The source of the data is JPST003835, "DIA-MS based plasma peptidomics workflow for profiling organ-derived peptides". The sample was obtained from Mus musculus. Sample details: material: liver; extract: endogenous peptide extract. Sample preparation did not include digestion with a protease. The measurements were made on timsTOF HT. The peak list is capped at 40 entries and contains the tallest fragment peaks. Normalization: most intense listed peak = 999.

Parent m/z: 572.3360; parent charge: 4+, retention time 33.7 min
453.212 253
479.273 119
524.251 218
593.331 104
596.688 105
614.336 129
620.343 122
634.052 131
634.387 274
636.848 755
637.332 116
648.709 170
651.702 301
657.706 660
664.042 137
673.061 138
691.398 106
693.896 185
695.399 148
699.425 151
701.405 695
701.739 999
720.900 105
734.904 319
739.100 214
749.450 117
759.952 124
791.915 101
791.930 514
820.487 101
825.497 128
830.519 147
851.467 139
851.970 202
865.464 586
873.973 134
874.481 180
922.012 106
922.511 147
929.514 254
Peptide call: ALSDLHAHKLRVDPVNFKLL (prob. 0.90)
Elemental formula: C105H172N30O27
Explained intensity: 28%
Cleavages seen: 5 of 19
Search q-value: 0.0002
Measured neutral mass: 2285.315 Da
Stretches of unproven order: S3-D4, L5-H6, A7-D13, P14-L20
Peak annotations: y16³⁺ at 634.052 | y16³⁺ 13C at 634.387 | b6 at 637.332 | y18³⁺ at 701.405 | y18³⁺ 13C at 701.739 | y19³⁺ at 739.100 | y14²⁺ at 825.497 | y7 at 830.519